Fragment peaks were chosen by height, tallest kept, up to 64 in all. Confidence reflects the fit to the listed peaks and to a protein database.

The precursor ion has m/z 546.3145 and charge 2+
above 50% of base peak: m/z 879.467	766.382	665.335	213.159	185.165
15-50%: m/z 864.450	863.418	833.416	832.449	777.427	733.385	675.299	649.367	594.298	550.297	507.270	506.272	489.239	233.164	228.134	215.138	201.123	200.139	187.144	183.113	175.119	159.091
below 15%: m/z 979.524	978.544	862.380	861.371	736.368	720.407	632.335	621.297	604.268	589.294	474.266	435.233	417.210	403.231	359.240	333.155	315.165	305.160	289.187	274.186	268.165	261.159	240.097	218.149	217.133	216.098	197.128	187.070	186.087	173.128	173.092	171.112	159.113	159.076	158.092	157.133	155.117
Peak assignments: {"175.119": "y1 +R", "507.270": "y5", "594.298": "y6 +S", "665.335": "y7 +A", "766.382": "y8 +T", "879.467": "y9 +I", "213.159": "b2 +IV", "158.092": "y1-NH3", "305.160": "y2-NH3", "185.165": "a2", "159.076": "internal AS", "173.092": "internal TA", "186.087": "internal GGA", "187.144": "internal IT-CO", "197.128": "internal IT-H2O", "215.138": "internal IT", "216.098": "internal ASG", "333.155": "internal GGAF"}
Hits:
1. IVITASGGAFR (secure)
Calculated monoisotopic mass: 1090.6135 Da | Matched intensity: 48% | Bonds covered: 6 of 10 | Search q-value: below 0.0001 | From protein: 1-deoxy-D-xylulose 5-phosphate reductoisomerase (dxr, Q5LSU9) | Residues: 173-183 | Residues the ladder does not order: I1-V2, G7-F10
Probable co-eluting peptide: GGLSGAVFNAAK [z=2] - y2 218.149, b3 228.134, y3 289.187, b4 315.165, y4 403.231, y5 550.297, y6 649.367, y7 720.407, y8 777.427, y9 864.450

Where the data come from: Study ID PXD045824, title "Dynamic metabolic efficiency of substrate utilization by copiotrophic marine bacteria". The study's record names Alteromonas macleodii and Ruegeria pomeroyi DSS-3. Recorded for this sample: strain: DSS-3; material: cells; medium: acetate. Proteins were cut into peptides with trypsin. Mass spectrometer used: Orbitrap Fusion.